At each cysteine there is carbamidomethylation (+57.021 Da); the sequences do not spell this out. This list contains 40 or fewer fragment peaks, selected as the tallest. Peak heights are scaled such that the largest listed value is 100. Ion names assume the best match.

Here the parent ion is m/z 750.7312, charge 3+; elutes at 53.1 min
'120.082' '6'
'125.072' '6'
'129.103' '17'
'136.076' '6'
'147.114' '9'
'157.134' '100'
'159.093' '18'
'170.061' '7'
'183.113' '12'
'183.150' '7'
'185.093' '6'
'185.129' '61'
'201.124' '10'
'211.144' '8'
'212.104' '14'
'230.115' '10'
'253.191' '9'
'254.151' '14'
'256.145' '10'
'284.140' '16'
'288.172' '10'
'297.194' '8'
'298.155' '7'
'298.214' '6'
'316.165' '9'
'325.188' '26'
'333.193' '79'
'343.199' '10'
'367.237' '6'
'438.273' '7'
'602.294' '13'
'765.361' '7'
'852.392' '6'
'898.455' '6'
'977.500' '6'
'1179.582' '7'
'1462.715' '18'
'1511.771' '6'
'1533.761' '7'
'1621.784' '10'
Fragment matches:
y1-H2O 129.103
immonium Y 136.076
y1 147.114
a2 157.134
immonium W 159.093
internal LS-H2O 183.113
b2 185.129
internal LS 201.124
internal PW-CO 256.145
internal PW 284.140
b3 298.214
y2-NH3 316.165
y2 333.193
b4-H2O 367.237
b5-H2O 438.273
y5 602.294
y6 765.361
y7 852.392
y12 1511.771
Peptide matches:
1. ALLSAPWYLNRISYGPDWK [0.90]
Mods: none
Calculated monoisotopic mass: 2249.1633 Da
Intensity explained: 67%
From protein: Beta-hexosaminidase subunit alpha (HEXA, P06865)
Position in protein: 414-432
Observed mass: 2249.172 Da

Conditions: Sample source (organism): Homo sapiens. Protease used: trypsin. Fragmented by HCD.